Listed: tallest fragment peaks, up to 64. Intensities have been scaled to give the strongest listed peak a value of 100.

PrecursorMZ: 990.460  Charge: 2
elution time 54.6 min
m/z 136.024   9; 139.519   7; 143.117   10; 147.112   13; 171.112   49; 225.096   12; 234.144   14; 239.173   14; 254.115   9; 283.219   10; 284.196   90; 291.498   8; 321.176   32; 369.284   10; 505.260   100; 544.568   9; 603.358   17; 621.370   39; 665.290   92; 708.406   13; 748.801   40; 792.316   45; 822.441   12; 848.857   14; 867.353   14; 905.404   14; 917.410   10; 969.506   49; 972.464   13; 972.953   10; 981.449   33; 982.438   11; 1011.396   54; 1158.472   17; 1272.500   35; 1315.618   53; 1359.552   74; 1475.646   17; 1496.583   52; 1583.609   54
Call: VALLSHSNFGSSDC[+57.0215]PSSSK
Probability correct: 99%
Bonds covered: 14 of 18
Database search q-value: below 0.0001
Protein: NADP-dependent malic enzyme (maeB, P76558)
Species: Escherichia coli
Stretches of unproven order: V1-A2, G10-S11, S12-D13, P15-S16
What each peak is:
m/z 136.024   9 "?"; 139.519   7 "?"; 143.117   10 "a2"; 147.112   13 "y1"; 171.112   49 "b2"; 225.096   12 "internal SH"; 234.144   14 "y2"; 239.173   14 "?"; 254.115   9 "?"; 283.219   10 "?"; 284.196   90 "b3"; 291.498   8 "?"; 321.176   32 "y3"; 369.284   10 "?"; 505.260   100 "y5"; 544.568   9 "?"; 603.358   17 "b6-H2O"; 621.370   39 "b6"; 665.290   92 "y6"; 708.406   13 "b7"; 748.801   40 "y14++"; 792.316   45 "y15++"; 822.441   12 "b8"; 848.857   14 "y16++"; 867.353   14 "y8"; 905.404   14 "y17++"; 917.410   10 "b18++"; 969.506   49 "b9"; 972.464   13 "?"; 972.953   10 "?"; 981.449   33 "precursor-H2O++"; 982.438   11 "?"; 1011.396   54 "y10"; 1158.472   17 "y11"; 1272.500   35 "y12"; 1315.618   53 "b13"; 1359.552   74 "y13"; 1475.646   17 "b14"; 1496.583   52 "y14"; 1583.609   54 "y15"

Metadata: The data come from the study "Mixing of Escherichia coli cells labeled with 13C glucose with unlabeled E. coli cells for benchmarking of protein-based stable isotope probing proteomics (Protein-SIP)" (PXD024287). Organism: Escherichia coli. Protease used: trypsin. Acquisition: HCD on Q Exactive Plus.